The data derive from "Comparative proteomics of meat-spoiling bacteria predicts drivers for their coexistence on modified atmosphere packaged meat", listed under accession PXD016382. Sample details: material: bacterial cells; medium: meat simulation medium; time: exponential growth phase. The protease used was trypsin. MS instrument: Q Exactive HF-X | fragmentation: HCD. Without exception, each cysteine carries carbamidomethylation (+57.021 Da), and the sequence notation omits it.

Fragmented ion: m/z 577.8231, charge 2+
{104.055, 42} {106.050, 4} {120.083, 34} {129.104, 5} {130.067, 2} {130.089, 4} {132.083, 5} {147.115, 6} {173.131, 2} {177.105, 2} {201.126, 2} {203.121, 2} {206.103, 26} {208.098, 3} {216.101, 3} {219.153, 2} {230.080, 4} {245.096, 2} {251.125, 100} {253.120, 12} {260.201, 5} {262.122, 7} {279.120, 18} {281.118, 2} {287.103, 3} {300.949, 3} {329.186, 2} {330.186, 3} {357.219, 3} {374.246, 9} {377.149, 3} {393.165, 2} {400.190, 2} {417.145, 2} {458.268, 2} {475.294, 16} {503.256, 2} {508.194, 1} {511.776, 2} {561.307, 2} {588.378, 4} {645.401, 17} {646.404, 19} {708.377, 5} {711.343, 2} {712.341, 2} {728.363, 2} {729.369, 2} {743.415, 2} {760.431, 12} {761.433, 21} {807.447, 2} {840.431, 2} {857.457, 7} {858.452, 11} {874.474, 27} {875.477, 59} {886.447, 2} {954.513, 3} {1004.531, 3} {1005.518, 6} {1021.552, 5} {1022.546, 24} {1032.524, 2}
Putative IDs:
1. VTFVFTAQNK - 90%
Modifications: none
Formula: C54H83N13O15
Monoisotopic mass: 1153.6132 Da
Intensity explained: 11%
Cleavages seen: 5 of 9
Labelled peaks: y1 147.115, y5 561.307, y6 708.377, y7 807.447, y8 954.513, b2 201.126, y1-18 129.104, y1-17 130.089, b3-18 330.186, a2 173.131, imm(F) 120.083
Another precursor seems to contribute: MFNDGLTNLK [z=2] - y2 260.201, b2 279.120, y3 374.246, b3 393.165, y4 475.294, b4 508.194, y5 588.378, y6 645.401, y7 760.431, y8 874.474, y9 1021.552